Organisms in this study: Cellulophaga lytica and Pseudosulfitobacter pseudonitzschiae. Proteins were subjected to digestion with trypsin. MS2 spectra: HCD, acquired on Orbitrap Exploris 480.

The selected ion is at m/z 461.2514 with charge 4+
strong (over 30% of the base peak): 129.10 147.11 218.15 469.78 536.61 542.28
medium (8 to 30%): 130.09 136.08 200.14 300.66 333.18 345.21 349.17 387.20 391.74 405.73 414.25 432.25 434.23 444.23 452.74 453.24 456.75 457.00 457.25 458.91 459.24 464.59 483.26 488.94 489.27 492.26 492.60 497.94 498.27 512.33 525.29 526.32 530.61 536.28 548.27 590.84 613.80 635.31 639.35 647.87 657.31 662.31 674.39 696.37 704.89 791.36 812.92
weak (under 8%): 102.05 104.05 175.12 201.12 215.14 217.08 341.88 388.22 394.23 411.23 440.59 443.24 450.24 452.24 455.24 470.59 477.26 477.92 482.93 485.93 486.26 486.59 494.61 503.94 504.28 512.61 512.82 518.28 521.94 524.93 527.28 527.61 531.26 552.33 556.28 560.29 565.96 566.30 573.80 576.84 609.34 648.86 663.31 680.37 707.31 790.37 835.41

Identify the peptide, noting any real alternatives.
1. TREGRPIKIENNTDAK (confidence 99%)

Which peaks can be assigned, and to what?
- y1, 147.11
- y2, 218.15
- y3, 333.18
- y4, 434.23
- y5, 548.27
- y6, 662.31
- y7, 791.36
- y13^3, 485.93
- b3, 387.20
- b5^2, 300.66
- b7^2, 405.73
- b8^2, 469.78
- b9^2, 526.32
- b10^2, 590.84
- b10^3, 394.23
- b11^2, 647.87
- b11^3, 432.25
- b12^2, 704.89
- b13^3, 503.94
- b14^2, 812.92
- b14^3, 542.28
- b15^3, 565.96
- y1-H2O, 129.10
- y1-NH3, 130.09
- y2-H2O, 200.14
- y2-NH3, 201.12
- b11-NH3^2, 639.35
- b12-NH3^2, 696.37
- precursor-H2O^4, 456.75
- precursor-NH3^4, 457.00
- internal TD, 217.08
- imm(E), 102.05
- precursor-NH3^4+i, 457.25
- y13^3+i, 486.26

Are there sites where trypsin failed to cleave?
It contains 2, located after R2 and K8.